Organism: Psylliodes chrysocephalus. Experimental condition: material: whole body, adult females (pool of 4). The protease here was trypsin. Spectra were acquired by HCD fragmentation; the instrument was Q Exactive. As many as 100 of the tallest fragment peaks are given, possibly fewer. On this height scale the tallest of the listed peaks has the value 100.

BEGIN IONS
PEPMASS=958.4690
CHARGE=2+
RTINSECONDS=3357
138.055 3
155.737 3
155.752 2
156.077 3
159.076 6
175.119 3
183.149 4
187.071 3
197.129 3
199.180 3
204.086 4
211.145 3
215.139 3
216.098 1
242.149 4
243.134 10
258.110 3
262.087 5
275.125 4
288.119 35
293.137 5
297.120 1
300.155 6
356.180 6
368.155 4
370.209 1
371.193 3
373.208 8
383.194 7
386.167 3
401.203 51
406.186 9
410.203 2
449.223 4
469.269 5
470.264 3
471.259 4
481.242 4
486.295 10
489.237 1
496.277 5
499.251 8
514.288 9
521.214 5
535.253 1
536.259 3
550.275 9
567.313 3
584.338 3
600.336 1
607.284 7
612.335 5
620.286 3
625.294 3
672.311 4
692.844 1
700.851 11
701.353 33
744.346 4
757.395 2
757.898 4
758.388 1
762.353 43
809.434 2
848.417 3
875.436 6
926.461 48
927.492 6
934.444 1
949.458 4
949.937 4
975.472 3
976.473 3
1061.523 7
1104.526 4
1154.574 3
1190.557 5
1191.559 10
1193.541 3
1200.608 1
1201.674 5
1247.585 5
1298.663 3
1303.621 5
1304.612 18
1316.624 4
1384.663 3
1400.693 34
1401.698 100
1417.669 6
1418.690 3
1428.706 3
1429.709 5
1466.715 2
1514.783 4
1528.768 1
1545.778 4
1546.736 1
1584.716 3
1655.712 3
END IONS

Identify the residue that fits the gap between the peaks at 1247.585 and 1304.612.
Observed 57.027, residue mass 57.021, matched to glycine (G).

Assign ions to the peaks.
y1 +H at 156.077; y2 +H at 293.137; y4 +GV at 449.223; y5 +T at 550.275; y7 +PD at 762.353; y8 +I at 875.436; y9 +W at 1061.523; y10 +Q[Deamidated] at 1190.557; y11 +G at 1247.585; y12 +G at 1304.612; y13 +L at 1417.669; b3 +GAL at 242.149; b4 +E at 371.193; b6 +GA at 499.251; b7 +L at 612.335; b12 at 1154.574; y2-H2O at 275.125; y7-H2O at 744.346; b5-H2O at 410.203; b6-H2O at 481.242; a6 at 471.259; a7 at 584.338; precursor-H2O^2 at 949.458; precursor-NH3^2 at 949.937; int. EGA at 258.110; int. LEG at 300.155; int. PDTGVH at 607.284

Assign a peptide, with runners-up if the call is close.
GALEGALGGQ[Deamidated]WIPDTGVHH
Confidence: 0.99
Not ruled out: none in contention

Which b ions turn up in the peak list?
b3, b4, b6, b7 and b12.

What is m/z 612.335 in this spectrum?
Assignment for m/z 612.335: b7, i.e. the first 7 residues (GALEGAL), charge 1+.

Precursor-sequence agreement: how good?
The error is +0.5 ppm relative to the theoretical m/z of 958.4685.